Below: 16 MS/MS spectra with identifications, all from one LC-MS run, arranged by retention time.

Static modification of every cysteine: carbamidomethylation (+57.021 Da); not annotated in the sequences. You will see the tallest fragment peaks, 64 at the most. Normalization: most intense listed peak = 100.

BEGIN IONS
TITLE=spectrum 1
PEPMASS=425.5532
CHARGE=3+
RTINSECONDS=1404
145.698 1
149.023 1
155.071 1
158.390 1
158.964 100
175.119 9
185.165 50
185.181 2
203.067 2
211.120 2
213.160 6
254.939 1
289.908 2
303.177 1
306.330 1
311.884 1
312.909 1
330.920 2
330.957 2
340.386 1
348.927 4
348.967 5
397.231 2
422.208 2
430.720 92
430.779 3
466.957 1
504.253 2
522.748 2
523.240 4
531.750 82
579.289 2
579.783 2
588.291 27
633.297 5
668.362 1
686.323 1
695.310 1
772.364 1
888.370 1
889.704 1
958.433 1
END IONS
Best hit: VISDARENSQR
Confidence in the match: near certain
Close rivals: -
Modified residues: none
Molecular formula: C50H87N19O20
Mass error: +0.2 ppm
Matched intensity: 67%
Cleavages seen: 7 of 10
Peak assignments:
430.720 y(7)++
531.750 y(9)++
185.165 a(2)
588.291 y(10)++
175.119 y(1)
213.160 b(2)
633.297 y(5)
523.240 y(9)-NH3++
504.253 y(4)
203.067 int SD
579.289 y(10)-H2O++
579.783 y(10)-NH3++
522.748 y(9)-H2O++
422.208 y(7)-NH3++
772.364 y(6)-NH3
958.433 y(8)-NH3
303.177 y(2)

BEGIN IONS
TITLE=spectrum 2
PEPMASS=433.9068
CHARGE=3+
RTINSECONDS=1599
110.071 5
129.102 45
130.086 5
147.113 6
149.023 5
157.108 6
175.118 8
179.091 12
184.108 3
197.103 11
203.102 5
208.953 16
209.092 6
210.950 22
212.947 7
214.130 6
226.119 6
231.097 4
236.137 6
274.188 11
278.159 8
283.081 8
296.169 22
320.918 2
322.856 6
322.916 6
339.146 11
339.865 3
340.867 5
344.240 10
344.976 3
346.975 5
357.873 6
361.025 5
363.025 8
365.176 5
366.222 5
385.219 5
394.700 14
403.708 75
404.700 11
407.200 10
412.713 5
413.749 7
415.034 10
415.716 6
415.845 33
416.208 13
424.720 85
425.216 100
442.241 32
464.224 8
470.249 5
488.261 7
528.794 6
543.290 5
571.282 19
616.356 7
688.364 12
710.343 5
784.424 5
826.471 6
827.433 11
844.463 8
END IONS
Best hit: DKTEPIKGFHK
Confidence in the match: very likely
Close rivals: -
Modified residues: none
Molecular formula: C59H94N16O17
Mass error: +0.2 ppm
Matched intensity: 12%
Cleavages seen: 5 of 10
Peak assignments:
129.102 y(1)-H2O
413.749 y(7)++
488.261 y(4)
616.356 y(5)
226.119 b(2)-H2O
147.113 y(1)
528.794 y(9)++
110.071 imm H
470.249 y(4)-H2O
130.086 y(1)-NH3

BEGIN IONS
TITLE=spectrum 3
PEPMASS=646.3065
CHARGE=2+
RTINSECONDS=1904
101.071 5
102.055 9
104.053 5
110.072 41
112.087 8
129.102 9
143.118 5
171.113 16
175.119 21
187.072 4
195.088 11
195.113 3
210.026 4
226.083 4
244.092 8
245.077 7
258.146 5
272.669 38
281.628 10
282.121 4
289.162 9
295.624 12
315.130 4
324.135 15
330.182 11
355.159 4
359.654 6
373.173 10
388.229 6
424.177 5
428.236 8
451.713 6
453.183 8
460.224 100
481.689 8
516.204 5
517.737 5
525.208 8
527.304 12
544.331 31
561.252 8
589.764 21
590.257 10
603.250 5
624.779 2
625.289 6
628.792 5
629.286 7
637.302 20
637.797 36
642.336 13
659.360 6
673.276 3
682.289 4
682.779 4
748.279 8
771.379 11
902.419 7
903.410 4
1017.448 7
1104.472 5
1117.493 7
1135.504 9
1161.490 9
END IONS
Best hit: LGSDMEDVRNR
Confidence in the match: near certain
Close rivals: -
Modified residues: none
Molecular formula: C50H86N18O20S
Mass error: -0.2 ppm
Matched intensity: 61%
Cleavages seen: 8 of 10
Peak assignments:
460.224 y(7)++
637.797 prec-NH3++
544.331 y(4)
175.119 y(1)
589.764 y(10)++
637.302 prec-H2O++
171.113 b(2)
642.336 y(5)-NH3
527.304 y(4)-NH3
771.379 y(6)-NH3
330.182 y(5)++
373.173 b(4)
102.055 imm E
1161.490 y(10)-NH3
289.162 y(2)
748.279 b(7)
561.252 y(9)++
428.236 y(3)-NH3
112.087 imm R-NH3
902.419 y(7)-NH3
1017.448 y(8)-NH3
245.077 int ED
1117.493 b(10)
451.713 y(7)-NH3++
659.360 y(5)
143.118 a(2)
1104.472 y(9)-NH3
104.053 imm M
517.737 y(8)++
258.146 b(3)
355.159 b(4)-H2O

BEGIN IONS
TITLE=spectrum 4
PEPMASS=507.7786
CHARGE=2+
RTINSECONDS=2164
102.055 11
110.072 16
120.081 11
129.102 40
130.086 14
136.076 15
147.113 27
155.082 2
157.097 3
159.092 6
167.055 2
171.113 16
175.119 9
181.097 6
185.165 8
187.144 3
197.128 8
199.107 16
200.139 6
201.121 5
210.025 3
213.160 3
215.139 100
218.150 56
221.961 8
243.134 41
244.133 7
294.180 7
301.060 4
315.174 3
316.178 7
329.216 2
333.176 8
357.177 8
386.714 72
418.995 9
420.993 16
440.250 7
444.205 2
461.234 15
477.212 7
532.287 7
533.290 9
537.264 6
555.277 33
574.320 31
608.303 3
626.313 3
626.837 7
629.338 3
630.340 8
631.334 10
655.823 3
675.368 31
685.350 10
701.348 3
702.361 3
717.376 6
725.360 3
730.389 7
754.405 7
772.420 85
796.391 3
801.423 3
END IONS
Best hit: LEPTLQDAK
Confidence in the match: near certain
Close rivals: -
Modified residues: none
Molecular formula: C44H75N11O16
Mass error: +3.3 ppm
Matched intensity: 72%
Cleavages seen: 7 of 8
Peak assignments:
215.139 a(2)
772.420 y(7)
386.714 y(7)++
218.150 y(2)
243.134 b(2)
129.102 y(1)-H2O
555.277 int PTLQD
675.368 y(6)
574.320 y(5)
147.113 y(1)
199.107 int PT
171.113 int PT-CO
461.234 y(4)
130.086 y(1)-NH3
102.055 imm E
357.177 int LQD
333.176 y(3)
754.405 y(7)-H2O
440.250 int PTLQ
181.097 int PT-H2O
200.139 y(2)-H2O
201.121 y(2)-NH3
626.313 int PTLQDA
444.205 y(4)-NH3

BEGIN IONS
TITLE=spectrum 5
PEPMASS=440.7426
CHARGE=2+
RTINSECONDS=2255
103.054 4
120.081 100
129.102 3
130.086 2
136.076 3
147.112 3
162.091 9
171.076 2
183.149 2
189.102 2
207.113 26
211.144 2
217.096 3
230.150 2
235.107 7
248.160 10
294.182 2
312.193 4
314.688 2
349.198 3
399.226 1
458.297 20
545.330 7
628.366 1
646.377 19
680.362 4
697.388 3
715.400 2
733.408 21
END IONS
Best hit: FSTSPLTK
Confidence in the match: near certain
Close rivals: -
Modified residues: none
Molecular formula: C40H65N9O13
Mass error: +0.5 ppm
Matched intensity: 89%
Cleavages seen: 6 of 7
Peak assignments:
120.081 imm F
207.113 a(2)
733.408 y(7)
458.297 y(4)
646.377 y(6)
248.160 y(2)
545.330 y(5)
235.107 b(2)
312.193 int PLT
217.096 b(2)-H2O
129.102 y(1)-H2O
147.112 y(1)
314.688 y(6)-H2O++
715.400 y(7)-H2O
211.144 int PL
294.182 int PLT-H2O
183.149 int PL-CO
230.150 y(2)-H2O
130.086 y(1)-NH3
399.226 int TSPL
628.366 y(6)-H2O

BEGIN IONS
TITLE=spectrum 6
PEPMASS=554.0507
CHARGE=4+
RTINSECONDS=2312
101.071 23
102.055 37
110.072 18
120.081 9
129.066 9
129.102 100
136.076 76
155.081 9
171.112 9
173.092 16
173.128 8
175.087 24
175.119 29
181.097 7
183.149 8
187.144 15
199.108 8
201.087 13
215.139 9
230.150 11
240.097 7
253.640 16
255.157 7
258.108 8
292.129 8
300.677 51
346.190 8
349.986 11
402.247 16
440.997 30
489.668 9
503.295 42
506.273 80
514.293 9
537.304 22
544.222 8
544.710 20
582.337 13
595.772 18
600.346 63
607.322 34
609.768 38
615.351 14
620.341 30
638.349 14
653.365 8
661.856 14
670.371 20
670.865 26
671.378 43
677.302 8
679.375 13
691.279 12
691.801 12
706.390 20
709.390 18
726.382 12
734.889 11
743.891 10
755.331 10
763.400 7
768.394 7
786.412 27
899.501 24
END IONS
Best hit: ESKPLTAEQTTKLDAPTNLR
Confidence in the match: near certain
Close rivals: -
Modified residues: none
Molecular formula: C94H161N27O34
Mass error: +1.7 ppm
Matched intensity: 49%
Cleavages seen: 12 of 19
Peak assignments:
600.346 y(5)
300.677 y(5)++
671.378 y(6)
503.295 y(4)
102.055 a(1)
175.119 y(1)
786.412 y(7)
670.865 y(12)-NH3++
899.501 y(8)
101.071 imm Q
537.304 b(5)-H2O
670.371 y(12)-H2O++
709.390 b(7)-H2O
173.092 b(3)++
402.247 y(3)
187.144 int LT-CO
638.349 b(6)-H2O
615.351 y(11)++
679.375 y(12)++
201.087 int AE
582.337 y(5)-H2O
230.150 int TK
734.889 y(13)-H2O++
743.891 y(13)++
215.139 int LT
171.112 int PT-CO
514.293 y(9)++
199.108 int PT
653.365 y(6)-H2O
258.108 int EQ
181.097 int PT-H2O
768.394 y(7)-H2O
763.400 b(14)-NH3++
240.097 int EQ-H2O

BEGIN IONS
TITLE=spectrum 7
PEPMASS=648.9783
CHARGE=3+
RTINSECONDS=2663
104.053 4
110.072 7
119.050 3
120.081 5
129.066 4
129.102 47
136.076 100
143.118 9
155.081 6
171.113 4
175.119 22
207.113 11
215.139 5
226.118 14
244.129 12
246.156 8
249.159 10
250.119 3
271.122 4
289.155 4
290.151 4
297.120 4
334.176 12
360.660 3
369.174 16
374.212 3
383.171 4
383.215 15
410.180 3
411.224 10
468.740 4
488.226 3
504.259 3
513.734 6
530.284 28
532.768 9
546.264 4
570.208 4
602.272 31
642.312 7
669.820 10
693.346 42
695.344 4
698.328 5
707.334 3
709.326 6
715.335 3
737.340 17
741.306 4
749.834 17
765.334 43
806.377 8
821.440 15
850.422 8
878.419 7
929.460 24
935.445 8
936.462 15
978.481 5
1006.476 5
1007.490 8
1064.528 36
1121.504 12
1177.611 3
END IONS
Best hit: GLYLCGSGAHPGGGVMGAAGR
Confidence in the match: very likely
Close rivals: -
Modified residues: only the fixed ones
Molecular formula: C81H129N27O25S2
Mass error: +1.9 ppm
Matched intensity: 30%
Cleavages seen: 7 of 20
Peak assignments:
136.076 imm Y
929.460 y(11)
175.119 y(1)
749.834 y(17)++
334.176 b(3)
669.820 y(16)++
143.118 a(2)
806.377 y(18)++
935.445 y(20)-H2O++
110.072 imm H
171.113 b(2)
104.053 imm M
374.212 y(4)

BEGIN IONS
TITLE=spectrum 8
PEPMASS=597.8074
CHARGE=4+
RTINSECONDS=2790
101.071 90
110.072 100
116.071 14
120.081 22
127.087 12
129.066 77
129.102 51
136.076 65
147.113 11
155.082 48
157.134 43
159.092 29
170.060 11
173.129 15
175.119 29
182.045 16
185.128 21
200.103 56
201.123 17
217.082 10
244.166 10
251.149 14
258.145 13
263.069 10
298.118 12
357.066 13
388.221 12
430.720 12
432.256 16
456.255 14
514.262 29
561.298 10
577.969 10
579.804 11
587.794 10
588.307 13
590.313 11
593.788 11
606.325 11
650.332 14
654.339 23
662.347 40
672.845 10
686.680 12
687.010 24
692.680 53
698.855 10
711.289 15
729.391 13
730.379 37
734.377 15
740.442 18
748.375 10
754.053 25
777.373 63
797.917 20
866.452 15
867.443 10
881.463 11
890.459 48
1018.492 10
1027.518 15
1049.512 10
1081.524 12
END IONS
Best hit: GAALDTQHHLAVFHLDTEASVR
Confidence in the match: near certain
Close rivals: -
Modified residues: none
Molecular formula: C104H162N32O33
Mass error: +1.0 ppm
Matched intensity: 61%
Cleavages seen: 16 of 21
Peak assignments:
110.072 imm H
101.071 a(2)
129.066 b(2)
777.373 y(7)
200.103 b(3)
692.680 y(18)+++
890.459 y(8)
157.134 int AL-CO
662.347 y(6)
730.379 y(19)+++
175.119 y(1)
514.262 y(9)++
754.053 y(20)+++
654.339 y(17)+++
120.081 imm F
185.128 int AL
797.917 y(14)++
432.256 y(4)
866.452 y(15)++
1027.518 y(9)
251.149 int HL
729.391 y(13)++
258.145 int ASV
672.845 y(12)++
1049.512 b(20)-NH3++
561.298 y(5)
577.969 y(15)+++
587.794 y(10)++
217.082 int DT

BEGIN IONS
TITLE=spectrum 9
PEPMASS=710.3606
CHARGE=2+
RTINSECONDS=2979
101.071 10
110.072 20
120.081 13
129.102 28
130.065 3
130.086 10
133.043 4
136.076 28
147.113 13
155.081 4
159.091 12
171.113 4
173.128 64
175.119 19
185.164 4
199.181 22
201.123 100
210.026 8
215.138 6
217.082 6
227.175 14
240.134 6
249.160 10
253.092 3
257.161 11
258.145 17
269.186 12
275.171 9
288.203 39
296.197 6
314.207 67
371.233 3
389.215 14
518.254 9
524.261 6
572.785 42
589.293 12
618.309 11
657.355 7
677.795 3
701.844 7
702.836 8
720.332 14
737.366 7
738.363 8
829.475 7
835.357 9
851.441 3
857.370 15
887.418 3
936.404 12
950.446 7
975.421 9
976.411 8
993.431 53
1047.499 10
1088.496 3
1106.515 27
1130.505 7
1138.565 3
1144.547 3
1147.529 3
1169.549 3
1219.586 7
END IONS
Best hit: SLLLGTDMAENQK
Confidence in the match: near certain
Close rivals: -
Modified residues: none
Molecular formula: C59H102N16O22S
Mass error: -0.6 ppm
Matched intensity: 61%
Cleavages seen: 11 of 12
Peak assignments:
201.123 b(2)
314.207 b(3)
173.128 a(2)
993.431 y(9)
129.102 y(1)-H2O
1106.515 y(10)
199.181 int LL-CO
258.145 y(2)-NH3
227.175 int LL
720.332 y(6)
389.215 y(3)
147.113 y(1)
936.404 y(8)
589.293 y(5)
257.161 y(2)-H2O
130.086 y(1)-NH3
101.071 imm Q
975.421 y(9)-H2O
275.171 y(2)
835.357 y(7)
518.254 y(4)
976.411 y(9)-NH3
701.844 prec-NH3++
1219.586 y(11)
296.197 b(3)-H2O
217.082 int TD
171.113 int LG
1088.496 y(10)-H2O

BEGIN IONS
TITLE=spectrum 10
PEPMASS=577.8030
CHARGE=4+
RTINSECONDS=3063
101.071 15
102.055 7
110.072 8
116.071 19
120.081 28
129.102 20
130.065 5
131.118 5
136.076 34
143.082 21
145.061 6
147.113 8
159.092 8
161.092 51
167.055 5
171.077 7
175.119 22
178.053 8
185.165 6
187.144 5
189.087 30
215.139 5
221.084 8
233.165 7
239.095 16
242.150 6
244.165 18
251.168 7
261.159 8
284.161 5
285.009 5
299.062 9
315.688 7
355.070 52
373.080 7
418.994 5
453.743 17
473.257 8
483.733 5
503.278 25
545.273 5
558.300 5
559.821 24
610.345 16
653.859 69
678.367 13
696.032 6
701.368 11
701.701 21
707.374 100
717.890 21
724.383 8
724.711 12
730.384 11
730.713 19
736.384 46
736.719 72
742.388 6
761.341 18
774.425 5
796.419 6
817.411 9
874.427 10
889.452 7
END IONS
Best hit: TSSAREELQSTLVFEEIGRR
Confidence in the match: near certain
Close rivals: -
Modified residues: none
Molecular formula: C97H162N30O35
Mass error: +0.4 ppm
Matched intensity: 60%
Cleavages seen: 13 of 19
Peak assignments:
707.374 y(18)+++
736.719 y(19)+++ iso1
653.859 y(11)++
161.092 a(2)
736.384 y(19)+++
189.087 b(2)
120.081 imm F
503.278 y(8)++
559.821 y(9)++
175.119 y(1)
717.890 y(12)++
761.341 b(7)
453.743 y(7)++
610.345 y(10)++
101.071 imm Q
678.367 y(17)+++
874.427 b(8)
102.055 imm E
251.168 y(4)++
315.688 y(5)++
889.452 y(7)-NH3
171.077 b(2)-H2O
242.150 int LQ
742.388 y(6)-NH3
187.144 int TL-CO
774.425 y(13)++
215.139 int TL

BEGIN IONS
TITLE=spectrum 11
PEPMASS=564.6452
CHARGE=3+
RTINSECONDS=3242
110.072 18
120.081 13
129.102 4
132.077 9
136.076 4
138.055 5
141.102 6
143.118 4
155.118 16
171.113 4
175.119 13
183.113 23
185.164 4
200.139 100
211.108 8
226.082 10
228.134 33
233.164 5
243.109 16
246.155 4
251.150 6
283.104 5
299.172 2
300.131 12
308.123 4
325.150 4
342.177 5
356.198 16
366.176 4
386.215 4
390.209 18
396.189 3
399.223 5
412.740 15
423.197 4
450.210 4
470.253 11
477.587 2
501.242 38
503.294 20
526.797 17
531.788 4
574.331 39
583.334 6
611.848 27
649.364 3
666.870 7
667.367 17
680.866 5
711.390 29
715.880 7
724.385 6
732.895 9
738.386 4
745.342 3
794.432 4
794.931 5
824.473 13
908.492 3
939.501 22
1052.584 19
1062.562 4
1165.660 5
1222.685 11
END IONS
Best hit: NLNQGLLDLHALGSAR
Confidence in the match: near certain
Close rivals: -
Modified residues: none
Molecular formula: C72H122N24O23
Mass error: +1.4 ppm
Matched intensity: 72%
Cleavages seen: 13 of 15
Peak assignments:
200.139 a(2)
574.331 y(6)
228.134 b(2)
711.390 y(7)
611.848 y(12)++
939.501 y(9)
503.294 y(5)
1052.584 y(10)
390.209 y(4)
110.072 imm H
526.797 y(10)++
667.367 y(13)-NH3++
356.198 y(7)++
243.109 int NQ
412.740 y(8)++
824.473 y(8)
175.119 y(1)
300.131 int NQG
1222.685 y(12)
470.253 y(9)++
732.895 y(14)++
211.108 b(2)-NH3
666.870 y(13)-H2O++
724.385 y(14)-NH3++
251.150 int LH
583.334 y(11)++
342.177 b(3)
1165.660 y(11)
399.223 int GLLD
171.113 int GL
325.150 b(3)-NH3
366.176 int DLH
246.155 y(2)
143.118 int GL-CO
299.172 int QGL

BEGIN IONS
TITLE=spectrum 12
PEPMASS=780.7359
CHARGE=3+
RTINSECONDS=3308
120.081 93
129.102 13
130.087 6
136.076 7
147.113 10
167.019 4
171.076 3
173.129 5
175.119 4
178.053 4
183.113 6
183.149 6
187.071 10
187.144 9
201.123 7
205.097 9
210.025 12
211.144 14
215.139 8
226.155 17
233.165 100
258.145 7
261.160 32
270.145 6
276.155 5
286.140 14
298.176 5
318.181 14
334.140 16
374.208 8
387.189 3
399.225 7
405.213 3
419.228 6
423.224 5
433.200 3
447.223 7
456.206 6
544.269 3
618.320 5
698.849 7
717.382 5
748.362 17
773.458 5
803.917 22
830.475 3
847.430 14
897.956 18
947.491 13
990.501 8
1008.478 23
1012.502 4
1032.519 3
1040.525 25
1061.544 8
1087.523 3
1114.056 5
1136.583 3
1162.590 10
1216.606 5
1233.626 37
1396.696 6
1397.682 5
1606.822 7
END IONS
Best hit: LFGEVTSPLYPKPYPNNFEK
Confidence in the match: near certain
Close rivals: -
Modified residues: none
Molecular formula: C112H162N24O31
Mass error: +0.9 ppm
Matched intensity: 84%
Cleavages seen: 15 of 19
Peak assignments:
233.165 a(2)
120.081 imm F
1233.626 y(10)
261.160 b(2)
1040.525 y(18)++
1008.478 y(8)
803.917 y(13)++
897.956 y(15)++
748.362 y(6)
226.155 int PK
334.140 int FGE
318.181 b(3)
286.140 int GEV
847.430 y(14)++
211.144 int PL
129.102 y(1)-H2O
947.491 y(16)++
187.071 int GE
147.113 y(1)
205.097 int FG
374.208 int PLY
201.123 int VT
1606.822 y(13)
399.225 int TSPL
136.076 imm Y
258.145 y(2)-H2O
698.849 y(11)++
447.223 b(4)
183.113 int VT-H2O
419.228 a(4)
1396.696 y(11)
183.149 int PL-CO
130.087 y(1)-NH3
276.155 y(2)
1216.606 y(10)-NH3
298.176 int SPL
1114.056 y(19)++
173.129 int VT-CO
423.224 y(3)
405.213 y(3)-H2O
387.189 int GEVT
1136.583 y(9)

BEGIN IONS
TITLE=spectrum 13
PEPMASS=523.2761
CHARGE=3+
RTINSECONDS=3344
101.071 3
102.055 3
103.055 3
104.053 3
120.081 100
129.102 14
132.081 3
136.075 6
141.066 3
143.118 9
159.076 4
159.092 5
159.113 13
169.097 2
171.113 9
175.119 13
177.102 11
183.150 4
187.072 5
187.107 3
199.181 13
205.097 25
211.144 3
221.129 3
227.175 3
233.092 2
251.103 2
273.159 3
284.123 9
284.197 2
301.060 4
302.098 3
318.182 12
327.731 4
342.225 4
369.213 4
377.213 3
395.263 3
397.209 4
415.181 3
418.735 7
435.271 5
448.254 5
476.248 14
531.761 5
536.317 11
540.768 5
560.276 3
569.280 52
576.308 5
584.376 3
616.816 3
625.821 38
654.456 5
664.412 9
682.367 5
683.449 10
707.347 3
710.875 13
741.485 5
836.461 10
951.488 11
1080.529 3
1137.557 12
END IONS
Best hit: FGLLGEDGDKTFLR
Confidence in the match: near certain
Close rivals: -
Modified residues: none
Molecular formula: C71H110N18O22
Mass error: +1.4 ppm
Matched intensity: 74%
Cleavages seen: 11 of 13
Peak assignments:
120.081 imm F
569.280 y(10)++
625.821 y(11)++
205.097 b(2)
476.248 y(8)++
175.119 y(1)
710.875 y(13)++
199.181 int LL-CO
1137.557 y(10)
318.182 b(3)
951.488 y(8)
177.102 a(2)
536.317 y(4)
836.461 y(7)
664.412 y(5)
171.113 int GL
143.118 int GL-CO
418.735 y(7)++
435.271 y(3)
682.367 y(12)++
187.072 int GE
531.761 y(9)-H2O++
540.768 y(9)++
159.076 int GE-CO
616.816 y(11)-H2O++
415.181 int LGED
560.276 y(10)-H2O++
227.175 int LL
102.055 imm E
1080.529 y(9)
302.098 int GED
284.197 int GLL

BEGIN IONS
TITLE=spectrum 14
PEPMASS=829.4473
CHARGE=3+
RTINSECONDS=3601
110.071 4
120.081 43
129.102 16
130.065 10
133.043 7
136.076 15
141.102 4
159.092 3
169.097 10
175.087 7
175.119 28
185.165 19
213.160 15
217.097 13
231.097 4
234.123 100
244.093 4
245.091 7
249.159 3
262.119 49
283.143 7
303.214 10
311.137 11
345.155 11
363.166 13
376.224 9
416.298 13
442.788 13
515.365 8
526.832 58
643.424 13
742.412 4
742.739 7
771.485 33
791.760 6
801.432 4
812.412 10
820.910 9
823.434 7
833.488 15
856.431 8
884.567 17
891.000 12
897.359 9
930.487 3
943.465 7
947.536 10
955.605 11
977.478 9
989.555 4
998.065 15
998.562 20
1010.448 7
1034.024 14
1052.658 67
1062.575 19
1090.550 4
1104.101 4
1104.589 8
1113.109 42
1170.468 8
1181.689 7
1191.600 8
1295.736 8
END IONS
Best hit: NFTETLDKLENEPAIQQVLKR
Confidence in the match: near certain
Close rivals: -
Modified residues: none
Molecular formula: C109H180N30O36
Mass error: +1.0 ppm
Matched intensity: 76%
Cleavages seen: 17 of 20
Peak assignments:
234.123 a(2)
1052.658 y(9)
526.832 y(9)++
262.119 b(2)
120.081 imm F
1113.109 y(19)++
771.485 y(6)
175.119 y(1)
998.562 y(17)++ iso1
185.165 int VL-CO
884.567 y(7)
213.160 int VL
998.065 y(17)++
833.488 y(14)++
416.298 y(3)
643.424 y(5)
442.788 y(7)++
363.166 b(3)
891.000 y(15)++
955.605 y(8)
345.155 b(3)-H2O
947.536 y(16)++
169.097 int PA
303.214 y(2)
977.478 b(17)-H2O++
1191.600 b(10)
515.365 y(4)
1104.589 y(19)-NH3++
1295.736 y(11)
245.091 b(2)-NH3
1181.689 y(10)
244.093 int EN
141.102 int PA-CO
989.555 y(17)-NH3++
231.097 int TE
1104.101 y(19)-H2O++
742.412 y(19)+++

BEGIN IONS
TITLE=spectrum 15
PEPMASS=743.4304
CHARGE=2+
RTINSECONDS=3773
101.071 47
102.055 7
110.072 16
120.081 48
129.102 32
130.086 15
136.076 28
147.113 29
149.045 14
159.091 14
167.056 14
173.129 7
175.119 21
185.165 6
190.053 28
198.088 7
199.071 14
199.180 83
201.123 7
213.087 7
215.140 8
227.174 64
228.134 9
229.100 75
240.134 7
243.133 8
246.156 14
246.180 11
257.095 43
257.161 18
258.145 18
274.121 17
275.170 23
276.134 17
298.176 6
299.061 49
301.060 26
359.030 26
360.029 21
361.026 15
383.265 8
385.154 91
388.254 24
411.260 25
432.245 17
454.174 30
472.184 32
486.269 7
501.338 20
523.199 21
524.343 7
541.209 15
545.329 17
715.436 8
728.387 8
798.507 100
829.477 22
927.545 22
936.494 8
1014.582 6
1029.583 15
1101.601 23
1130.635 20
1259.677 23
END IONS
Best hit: LLETSINGILADVK
Confidence in the match: near certain
Close rivals: -
Modified residues: none
Molecular formula: C66H116N16O22
Mass error: +0.8 ppm
Matched intensity: 24%
Cleavages seen: 9 of 13
Peak assignments:
199.180 a(2)
227.174 b(2)
129.102 y(1)-H2O
147.113 y(1)
1259.677 y(12)
829.477 y(8)
1130.635 y(11)
432.245 y(4)
545.329 y(5)
130.086 y(1)-NH3
1029.583 y(10)
246.180 y(2)
715.436 y(7)
102.055 imm E

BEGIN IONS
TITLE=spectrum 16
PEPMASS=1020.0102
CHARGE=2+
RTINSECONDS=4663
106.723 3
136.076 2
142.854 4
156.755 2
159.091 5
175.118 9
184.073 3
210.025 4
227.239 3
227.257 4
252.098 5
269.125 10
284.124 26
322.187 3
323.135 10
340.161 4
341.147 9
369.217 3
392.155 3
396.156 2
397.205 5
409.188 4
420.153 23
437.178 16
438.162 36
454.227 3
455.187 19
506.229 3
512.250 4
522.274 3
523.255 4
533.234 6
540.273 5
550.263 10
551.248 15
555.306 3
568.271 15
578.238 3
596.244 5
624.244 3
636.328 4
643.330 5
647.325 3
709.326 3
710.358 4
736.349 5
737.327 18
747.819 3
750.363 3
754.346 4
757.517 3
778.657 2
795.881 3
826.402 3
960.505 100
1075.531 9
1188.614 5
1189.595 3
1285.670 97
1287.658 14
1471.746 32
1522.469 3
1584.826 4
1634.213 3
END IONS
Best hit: NGPADIWPLDPLNGAWFR
Confidence in the match: near certain
Close rivals: -
Modified residues: none
Molecular formula: C96H135N25O25
Mass error: -0.1 ppm
Matched intensity: 77%
Cleavages seen: 12 of 17
Peak assignments:
960.505 y(8)
1285.670 y(11)
438.162 b(5)-NH3
1471.746 y(12)
284.124 int PAD
455.187 b(5)
737.327 b(7)-NH3
437.178 b(5)-H2O
568.271 b(6)
551.248 b(6)-NH3
323.135 b(4)-NH3
269.125 b(3)
550.263 b(6)-H2O
1075.531 y(9)
175.118 y(1)
341.147 int GPAD
159.091 imm W
397.205 int PADI
1188.614 y(10)
736.349 b(7)-H2O
643.330 y(11)++
252.098 b(3)-NH3
754.346 b(7)
512.250 int DIWP
340.161 b(4)
1584.826 y(13)
636.328 y(5)
322.187 y(2)
750.363 y(6)

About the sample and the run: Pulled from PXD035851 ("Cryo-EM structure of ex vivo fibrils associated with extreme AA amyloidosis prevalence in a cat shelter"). Biological source: Felis catus. Experimental condition: strain: domestic short hair; material: kidney; health: AA amyloidosis with renal failure; setting: animal shelter. Cleavage enzyme: trypsin. Run on Q Exactive, fragmented with HCD.